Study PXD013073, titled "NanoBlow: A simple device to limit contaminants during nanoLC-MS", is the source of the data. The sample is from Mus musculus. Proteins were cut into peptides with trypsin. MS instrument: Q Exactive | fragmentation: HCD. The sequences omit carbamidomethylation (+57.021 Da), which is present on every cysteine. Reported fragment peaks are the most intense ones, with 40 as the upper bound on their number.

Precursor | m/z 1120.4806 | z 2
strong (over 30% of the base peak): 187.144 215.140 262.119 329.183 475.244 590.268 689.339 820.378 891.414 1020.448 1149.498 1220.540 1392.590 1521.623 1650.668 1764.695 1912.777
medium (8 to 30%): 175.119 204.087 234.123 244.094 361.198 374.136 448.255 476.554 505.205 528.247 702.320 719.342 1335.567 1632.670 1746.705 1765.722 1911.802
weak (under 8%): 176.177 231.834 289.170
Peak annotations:
590.268	y4
1392.590	y12
1220.540	y10
1521.623	y13
891.414	y7
1764.695	y15
1020.448	y8
329.183	b3
187.144	a2
689.339	y5
475.244	y3
820.378	y6
1149.498	y9
215.140	b2
262.119	NF internal
175.119	y1
1765.722	b16
719.342	b6
1335.567	y11
234.123	NF-CO internal
361.198	y2
1746.705	y15-H2O
1911.802	y16
1632.670	b15-H2O
702.320	b6-NH3
505.205	NFNE internal
244.094	NE internal
Match: TLNFNEEGDAEEAMVDNWR
Conf.: 99%
Alternative assignments: none
Modifications: none; Monoisotopic mass: 2238.9488 Da; Precursor error: -0.9 ppm; Protein's organism: Mus musculus; Measured neutral mass: 2238.947 Da